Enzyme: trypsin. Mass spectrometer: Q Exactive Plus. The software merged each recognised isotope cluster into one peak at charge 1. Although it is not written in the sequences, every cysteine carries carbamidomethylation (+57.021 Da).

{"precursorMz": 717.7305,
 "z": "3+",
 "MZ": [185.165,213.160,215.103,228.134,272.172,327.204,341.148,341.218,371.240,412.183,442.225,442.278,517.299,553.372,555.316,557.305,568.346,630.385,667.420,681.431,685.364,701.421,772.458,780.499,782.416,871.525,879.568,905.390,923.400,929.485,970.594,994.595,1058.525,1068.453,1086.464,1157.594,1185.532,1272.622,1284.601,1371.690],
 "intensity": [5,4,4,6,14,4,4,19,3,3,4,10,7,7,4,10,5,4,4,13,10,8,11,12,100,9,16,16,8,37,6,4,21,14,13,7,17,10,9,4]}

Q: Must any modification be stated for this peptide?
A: The answer is no.

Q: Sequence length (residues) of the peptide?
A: Residues: 20.

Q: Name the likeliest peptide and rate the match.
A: IVQVIGAVVDVEFPQDAVPR
How sure: very strong

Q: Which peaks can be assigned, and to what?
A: 782.416 y(7) | 929.485 y(8) | 1058.525 y(9) | 341.218 b(3) | 879.568 b(9) | 272.172 y(2) | 681.431 b(7) | 780.499 b(8) | 1272.622 y(11) | 557.305 y(5) | 442.278 y(4) | 685.364 y(6) | 553.372 b(5) | 1157.594 y(10) | 228.134 internal VQ | 185.165 a(2) | 215.103 internal VD | 1371.690 y(12) | 213.160 b(2) | 341.148 internal PQD | 327.204 internal VQV | 994.595 b(10) | 412.183 internal PQDA | 371.240 y(3)

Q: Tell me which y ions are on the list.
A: y2, y3, y4, y5, y6, y7, y8, y9, y10, y11 and y12.